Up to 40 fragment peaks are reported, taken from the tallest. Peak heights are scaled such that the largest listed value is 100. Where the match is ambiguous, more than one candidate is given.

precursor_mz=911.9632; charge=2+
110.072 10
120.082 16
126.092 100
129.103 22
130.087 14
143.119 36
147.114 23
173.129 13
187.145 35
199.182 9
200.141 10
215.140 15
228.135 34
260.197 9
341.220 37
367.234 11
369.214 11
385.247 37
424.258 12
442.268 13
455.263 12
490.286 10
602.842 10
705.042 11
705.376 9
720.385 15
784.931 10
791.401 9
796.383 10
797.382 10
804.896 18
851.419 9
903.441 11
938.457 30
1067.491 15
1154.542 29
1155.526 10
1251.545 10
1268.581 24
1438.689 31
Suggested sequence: (ac)-TLKGLNSESMTEETLK
Assignment confidence: 65%
Alternatives: TLK(ac)GLNSESMTEETLK 30%
The fragments leave the site open.
Protein match: Carbamoyl-phosphate synthase [ammonia], mitochondrial (CPS1, P31327) | Location: 890-905 | Protein's organism: Homo sapiens | Measured neutral mass: 1821.912 Da
Explained peaks for the leading candidate:
110.072 10 ?
120.082 16 ?
126.092 100 ?
129.103 22 y1-H2O
130.087 14 y1-NH3
143.119 36 ?
147.114 23 y1
173.129 13 ?
187.145 35 ?
199.182 9 ?
200.141 10 ?
215.140 15 ?
228.135 34 ?
260.197 9 y2
341.220 37 ?
367.234 11 b3-H2O
369.214 11 ?
385.247 37 b3
424.258 12 b4-H2O
442.268 13 b4
455.263 12 ?
490.286 10 y4
602.842 10 ?
705.042 11 ?
705.376 9 ?
720.385 15 y6
784.931 10 ?
791.401 9 ?
796.383 10 ?
797.382 10 ?
804.896 18 ?
851.419 9 y7
903.441 11 parent-NH3 2+
938.457 30 y8
1067.491 15 y9
1154.542 29 y10
1155.526 10 ?
1251.545 10 y11-NH3
1268.581 24 y11
1438.689 31 y13

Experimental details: The specimen is from Homo sapiens. Proteolysis: trypsin. Tandem mass spectra were obtained by HCD.